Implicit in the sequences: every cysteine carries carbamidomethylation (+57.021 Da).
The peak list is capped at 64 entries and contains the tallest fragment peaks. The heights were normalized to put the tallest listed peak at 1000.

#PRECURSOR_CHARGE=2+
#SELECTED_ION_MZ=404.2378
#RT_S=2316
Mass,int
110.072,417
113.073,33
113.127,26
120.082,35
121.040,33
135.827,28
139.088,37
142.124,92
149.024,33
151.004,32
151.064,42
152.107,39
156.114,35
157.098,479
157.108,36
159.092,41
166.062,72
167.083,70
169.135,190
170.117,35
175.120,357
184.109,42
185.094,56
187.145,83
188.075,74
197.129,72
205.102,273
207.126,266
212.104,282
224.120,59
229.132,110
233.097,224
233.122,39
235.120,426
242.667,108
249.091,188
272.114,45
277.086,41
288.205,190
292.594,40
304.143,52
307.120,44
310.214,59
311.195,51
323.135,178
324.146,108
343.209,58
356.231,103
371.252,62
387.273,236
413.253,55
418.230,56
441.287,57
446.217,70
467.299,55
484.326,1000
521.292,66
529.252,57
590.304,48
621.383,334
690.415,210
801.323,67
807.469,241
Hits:
* WHPVLR (prob. 98%)
Mods: none; Chemical formula: C39H58N12O7; Theoretical neutral mass: 806.4551 Da; Matched intensity: 40%; Protein match: Alpha-ketoglutarate-dependent dioxygenase alkB homolog 3 (ALKBH3, Q96Q83); Protein positions: 154-159; Protein's organism: Homo sapiens; Observed mass: 806.461 Da; Order taken from the database: none
Annotated peaks:
110.072 imm(H)
157.108 y1-H2O
159.092 imm(W)
175.120 y1
242.667 y4(2+)
288.205 y2
310.214 PVL internal
311.195 y5(2+)
324.146 b2
387.273 y3
467.299 y4-NH3
484.326 y4
621.383 y5
807.469 prec

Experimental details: The biological source of the sample is Homo sapiens. Tandem mass spectra were obtained by HCD.